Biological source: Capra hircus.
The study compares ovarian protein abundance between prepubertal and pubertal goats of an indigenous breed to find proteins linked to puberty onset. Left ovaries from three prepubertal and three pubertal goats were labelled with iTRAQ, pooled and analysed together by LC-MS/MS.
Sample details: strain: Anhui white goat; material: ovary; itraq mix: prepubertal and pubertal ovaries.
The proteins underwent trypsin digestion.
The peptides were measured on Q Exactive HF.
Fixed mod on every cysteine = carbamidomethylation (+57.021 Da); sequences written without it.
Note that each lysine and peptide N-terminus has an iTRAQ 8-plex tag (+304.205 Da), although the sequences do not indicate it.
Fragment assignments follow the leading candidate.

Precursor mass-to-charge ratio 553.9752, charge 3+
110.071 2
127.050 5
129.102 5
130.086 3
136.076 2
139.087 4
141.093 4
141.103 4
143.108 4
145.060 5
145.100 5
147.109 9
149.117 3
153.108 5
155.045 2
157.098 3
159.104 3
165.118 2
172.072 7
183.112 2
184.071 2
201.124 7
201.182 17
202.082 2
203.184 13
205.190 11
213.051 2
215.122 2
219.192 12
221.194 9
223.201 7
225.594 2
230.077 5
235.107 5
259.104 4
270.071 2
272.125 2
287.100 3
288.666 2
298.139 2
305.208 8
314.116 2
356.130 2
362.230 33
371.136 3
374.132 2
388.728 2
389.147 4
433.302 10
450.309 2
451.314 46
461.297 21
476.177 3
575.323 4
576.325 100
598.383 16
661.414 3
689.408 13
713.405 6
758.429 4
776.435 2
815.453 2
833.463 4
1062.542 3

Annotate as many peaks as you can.
127.050 → int SG-H2O
145.060 → int SG
172.072 → int GN
202.082 → int ND-CO
230.077 → int ND
305.208 → cleaved tag
362.230 → b1
433.302 → a2
451.314 → y1
461.297 → b2
576.325 → b3
598.383 → y2
661.414 → a4
689.408 → b4
713.405 → y3
758.429 → b5-H2O
776.435 → b5
815.453 → b6-H2O
833.463 → b6
1062.542 → b8

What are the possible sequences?
GVDLSGNDFK
Confidence: 0.99